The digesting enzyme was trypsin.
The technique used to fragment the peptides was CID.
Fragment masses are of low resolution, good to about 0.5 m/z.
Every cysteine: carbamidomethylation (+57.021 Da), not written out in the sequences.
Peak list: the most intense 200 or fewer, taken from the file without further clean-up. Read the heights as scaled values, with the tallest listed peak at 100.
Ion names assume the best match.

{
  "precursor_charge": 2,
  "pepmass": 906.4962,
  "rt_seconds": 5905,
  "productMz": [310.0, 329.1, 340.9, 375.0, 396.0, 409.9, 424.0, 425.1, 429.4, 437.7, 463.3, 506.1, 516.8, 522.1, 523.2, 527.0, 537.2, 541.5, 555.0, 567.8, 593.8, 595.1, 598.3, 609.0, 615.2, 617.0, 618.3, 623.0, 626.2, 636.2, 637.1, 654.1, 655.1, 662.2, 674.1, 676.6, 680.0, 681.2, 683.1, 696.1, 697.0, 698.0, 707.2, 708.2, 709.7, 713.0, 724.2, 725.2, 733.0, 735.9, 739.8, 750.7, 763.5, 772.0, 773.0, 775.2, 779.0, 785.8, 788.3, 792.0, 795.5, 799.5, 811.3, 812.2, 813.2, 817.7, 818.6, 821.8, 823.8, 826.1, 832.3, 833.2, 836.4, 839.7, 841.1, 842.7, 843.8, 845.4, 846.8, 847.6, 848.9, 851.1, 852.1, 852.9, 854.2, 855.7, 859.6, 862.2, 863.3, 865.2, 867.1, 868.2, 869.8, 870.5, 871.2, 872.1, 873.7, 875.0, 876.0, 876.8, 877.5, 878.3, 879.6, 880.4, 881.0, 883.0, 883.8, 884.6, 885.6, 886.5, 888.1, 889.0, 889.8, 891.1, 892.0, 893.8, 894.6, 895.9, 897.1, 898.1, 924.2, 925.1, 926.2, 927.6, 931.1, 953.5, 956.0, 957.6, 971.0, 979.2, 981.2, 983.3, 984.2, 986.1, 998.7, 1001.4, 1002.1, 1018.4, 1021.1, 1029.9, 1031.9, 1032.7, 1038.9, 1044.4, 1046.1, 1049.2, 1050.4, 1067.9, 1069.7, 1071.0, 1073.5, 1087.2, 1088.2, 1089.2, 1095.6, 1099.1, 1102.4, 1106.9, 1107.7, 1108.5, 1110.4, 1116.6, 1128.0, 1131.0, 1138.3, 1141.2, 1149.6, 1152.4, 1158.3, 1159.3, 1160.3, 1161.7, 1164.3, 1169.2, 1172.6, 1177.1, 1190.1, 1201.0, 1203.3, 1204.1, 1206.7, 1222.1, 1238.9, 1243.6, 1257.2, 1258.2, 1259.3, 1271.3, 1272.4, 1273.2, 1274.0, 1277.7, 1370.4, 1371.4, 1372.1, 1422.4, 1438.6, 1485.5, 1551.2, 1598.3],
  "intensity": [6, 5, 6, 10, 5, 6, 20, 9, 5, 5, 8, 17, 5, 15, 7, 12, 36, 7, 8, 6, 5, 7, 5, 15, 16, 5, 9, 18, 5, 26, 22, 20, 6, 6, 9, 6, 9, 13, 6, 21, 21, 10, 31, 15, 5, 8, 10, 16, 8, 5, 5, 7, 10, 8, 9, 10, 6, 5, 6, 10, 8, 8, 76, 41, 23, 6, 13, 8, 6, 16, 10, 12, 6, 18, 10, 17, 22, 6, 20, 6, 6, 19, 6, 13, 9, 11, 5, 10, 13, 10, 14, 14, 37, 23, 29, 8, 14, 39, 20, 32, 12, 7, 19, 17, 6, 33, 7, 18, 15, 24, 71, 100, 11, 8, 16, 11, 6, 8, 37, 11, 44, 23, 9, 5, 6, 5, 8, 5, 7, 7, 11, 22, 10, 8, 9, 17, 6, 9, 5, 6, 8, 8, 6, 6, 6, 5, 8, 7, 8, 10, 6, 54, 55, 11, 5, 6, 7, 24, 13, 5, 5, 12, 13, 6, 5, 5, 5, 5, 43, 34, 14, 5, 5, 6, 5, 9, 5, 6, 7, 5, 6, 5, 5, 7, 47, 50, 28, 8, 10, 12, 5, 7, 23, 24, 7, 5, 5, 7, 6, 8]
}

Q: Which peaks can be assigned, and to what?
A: y(3) at 375.0, y(4) at 522.1, y(5) at 609.0, y(6) at 696.1, y(7) at 811.3, y(8) at 924.2, y(9) at 1087.2, y(10) at 1158.3, y(11) at 1257.2, y(12) at 1370.4, y(16)²⁺ at 855.7, b(4) at 329.1, b(6) at 555.0, b(7) at 654.1, b(8) at 725.2, b(9) at 888.1, b(10) at 1001.4, b(11) at 1116.6, b(12) at 1203.3, b(5)-H2O at 424.0, b(6)-H2O at 537.2, b(7)-H2O at 636.2, b(8)-H2O at 707.2, b(10)-H2O at 983.3, b(13)-H2O at 1272.4, a(6) at 527.0, a(7) at 626.2, p-H2O²⁺ at 897.1, y(4) iso1 at 523.2, b(7) iso1 at 655.1, b(8)-H2O iso1 at 708.2, y(7) iso1 at 812.2, y(8) iso1 at 925.1, b(10)-H2O iso1 at 984.2, y(10) iso1 at 1159.3, y(12) iso1 at 1371.4

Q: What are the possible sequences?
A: TIGGLIVAYLDSSFLDK (99%)

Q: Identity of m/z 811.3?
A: The signal at m/z 811.3 is annotated y(7): the last 7 residues (DSSFLDK), charge 1+.

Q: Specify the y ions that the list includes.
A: y3, y4, y5, y6, y7, y8, y9, y10, y11, y12 and y16.

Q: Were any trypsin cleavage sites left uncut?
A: No site was missed.